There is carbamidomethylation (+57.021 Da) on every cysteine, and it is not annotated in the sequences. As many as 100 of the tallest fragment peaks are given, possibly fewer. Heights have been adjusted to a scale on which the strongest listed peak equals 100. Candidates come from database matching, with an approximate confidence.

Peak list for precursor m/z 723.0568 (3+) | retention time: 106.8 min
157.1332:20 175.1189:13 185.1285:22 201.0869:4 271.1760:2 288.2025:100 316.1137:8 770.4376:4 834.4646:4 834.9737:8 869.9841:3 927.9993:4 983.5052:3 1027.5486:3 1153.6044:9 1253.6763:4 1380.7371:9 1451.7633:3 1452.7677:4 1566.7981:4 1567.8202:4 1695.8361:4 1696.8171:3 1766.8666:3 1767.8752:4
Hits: {"IAEDAGAVAVMALERVPADIR": 0.90}
Formula: C93H159N27O30S; Theoretical neutral mass: 2166.1467 Da; Explained intensity: 75%; Backbone bonds with an ion: 6 of 20; Precursor neutral mass: 2166.149 Da; Order taken from the database: I1-A2, E3-D4, G6-A7, V8-D19
Fragment matches: 175.1189 [y1] | 288.2025 [y2] | 770.4376 [y14^2+] | 834.4646 [y16^2+] | 869.9841 [y17^2+] | 185.1285 [b2] | 271.1760 [y2-NH3] | 1253.6763 [y11-NH3] | 983.5052 [y19-NH3^2+] | 157.1332 [a2] | 201.0869 [int. AE] | 316.1137 [int. AED]

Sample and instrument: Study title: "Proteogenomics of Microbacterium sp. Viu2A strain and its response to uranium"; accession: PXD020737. The specimen is from Microbacterium sp. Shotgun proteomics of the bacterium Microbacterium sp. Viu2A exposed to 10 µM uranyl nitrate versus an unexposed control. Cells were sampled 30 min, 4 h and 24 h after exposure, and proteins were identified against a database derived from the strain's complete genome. Recorded for this sample: strain: Viu2A. Digestion protease: trypsin. The mass spectrometer used for acquisition was Q Exactive HF.